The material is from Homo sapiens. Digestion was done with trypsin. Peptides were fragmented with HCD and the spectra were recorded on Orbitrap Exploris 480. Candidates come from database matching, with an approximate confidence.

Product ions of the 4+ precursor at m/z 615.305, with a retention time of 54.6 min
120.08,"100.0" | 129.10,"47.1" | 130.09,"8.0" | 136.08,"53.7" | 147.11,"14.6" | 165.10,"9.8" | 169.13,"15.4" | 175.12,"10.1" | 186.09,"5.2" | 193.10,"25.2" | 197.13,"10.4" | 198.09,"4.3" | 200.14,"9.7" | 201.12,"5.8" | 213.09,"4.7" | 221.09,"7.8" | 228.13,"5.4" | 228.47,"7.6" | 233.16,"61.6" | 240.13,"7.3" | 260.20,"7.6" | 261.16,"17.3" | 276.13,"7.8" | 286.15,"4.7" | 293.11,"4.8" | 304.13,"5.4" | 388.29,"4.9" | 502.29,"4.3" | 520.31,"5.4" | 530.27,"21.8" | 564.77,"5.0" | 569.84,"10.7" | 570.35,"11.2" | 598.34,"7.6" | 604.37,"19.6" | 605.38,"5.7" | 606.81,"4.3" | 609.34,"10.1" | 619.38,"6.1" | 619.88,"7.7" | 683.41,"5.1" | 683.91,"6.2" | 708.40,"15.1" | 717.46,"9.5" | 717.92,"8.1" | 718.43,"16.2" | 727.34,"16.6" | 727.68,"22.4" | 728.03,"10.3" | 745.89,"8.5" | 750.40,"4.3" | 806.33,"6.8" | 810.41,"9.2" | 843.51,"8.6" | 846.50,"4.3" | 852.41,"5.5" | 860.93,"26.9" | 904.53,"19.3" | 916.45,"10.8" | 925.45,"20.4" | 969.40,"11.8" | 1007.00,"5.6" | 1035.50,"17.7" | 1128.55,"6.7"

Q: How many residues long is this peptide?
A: Residue count: 20.

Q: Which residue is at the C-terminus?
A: K = lysine.

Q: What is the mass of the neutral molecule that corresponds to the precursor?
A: The neutral mass is 2457.191 Da, from (m/z − 1.00728) × 4.

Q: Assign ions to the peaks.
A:
147.11 → y_1 +K
260.20 → y_2 +I
388.29 → y_3 +K
604.37 → y_5 +SE
717.46 → y_6 +L
846.50 → y_7 +E
745.89 → y_12^2
810.41 → y_13^2 +E
860.93 → y_14^2 +T
925.45 → y_15^2 +E
1007.00 → y_16^2 +Y
1035.50 → y_17^2 +G
261.16 → b_2 +LF
129.10 → y_1-H2O
130.09 → y_1-NH3
852.41 → y_14-NH3^2
916.45 → y_15-H2O^2
233.16 → a_2
186.09 → internal QG
193.10 → internal GY-CO
201.12 → internal LS
221.09 → internal GY
276.13 → internal FQ
286.15 → internal ER
293.11 → internal YE
120.08 → F immonium
136.08 → Y immonium

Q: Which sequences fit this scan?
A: LFQGYETEEREETELSEKIK (99%)

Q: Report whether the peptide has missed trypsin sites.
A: No cut occurred after R10 and K18, so the count is 2.

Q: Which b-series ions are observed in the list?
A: b2.